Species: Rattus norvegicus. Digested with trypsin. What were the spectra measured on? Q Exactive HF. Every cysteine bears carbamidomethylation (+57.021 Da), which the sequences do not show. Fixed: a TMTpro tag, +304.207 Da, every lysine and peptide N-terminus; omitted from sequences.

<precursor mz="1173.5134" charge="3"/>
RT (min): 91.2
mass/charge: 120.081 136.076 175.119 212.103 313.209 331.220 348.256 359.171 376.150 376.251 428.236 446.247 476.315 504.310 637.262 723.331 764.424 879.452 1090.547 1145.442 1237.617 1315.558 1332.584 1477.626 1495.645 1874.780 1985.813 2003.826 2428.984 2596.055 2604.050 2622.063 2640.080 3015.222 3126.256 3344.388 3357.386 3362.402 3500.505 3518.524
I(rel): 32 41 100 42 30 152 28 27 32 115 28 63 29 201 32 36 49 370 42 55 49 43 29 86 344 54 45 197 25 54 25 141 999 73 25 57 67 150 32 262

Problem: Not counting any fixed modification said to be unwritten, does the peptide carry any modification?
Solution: No, none.

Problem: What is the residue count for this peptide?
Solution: A total of 26 residues.

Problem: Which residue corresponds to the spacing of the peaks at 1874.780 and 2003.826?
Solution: The distance between the peaks is 129.046, which fits the residue mass of glutamate (E), 129.043.

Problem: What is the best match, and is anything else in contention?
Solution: AQPYDPNFYDETYDYGGFTMMFDDRR
Conf.: secure, 99%

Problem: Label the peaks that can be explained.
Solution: 175.12 = y1, 331.22 = y2, 446.25 = y3, 1332.58 = y11, 1495.65 = y12, 1874.78 = y15, 2003.83 = y16, 2428.98 = y19, 2640.08 = y21, 3015.22 = y24, 376.25 = b1, 504.31 = b2, 764.42 = b4, 879.45 = b5, 1090.55 = b7, 1237.62 = b8, 3344.39 = b25, 313.21 = y2-H2O, 428.24 = y3-H2O, 1315.56 = y11-NH3, 1477.63 = y12-H2O, 1985.81 = y16-H2O, 2622.06 = y21-H2O, 3126.26 = y25-NH3, 348.26 = a1, 476.32 = a2, 3518.52 = precursor, 212.10 = internal PN, 359.17 = internal PNF, 376.15 = internal PYD, 637.26 = internal PNFYD, 120.08 = imm F, 136.08 = imm Y

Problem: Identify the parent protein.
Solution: Heterogeneous nuclear ribonucleoprotein K (Hnrnpk, P61980), residues 222 to 247 (not unique: other genes encoding it, 2).

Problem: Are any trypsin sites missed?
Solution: 1; cleavage was missed after R25.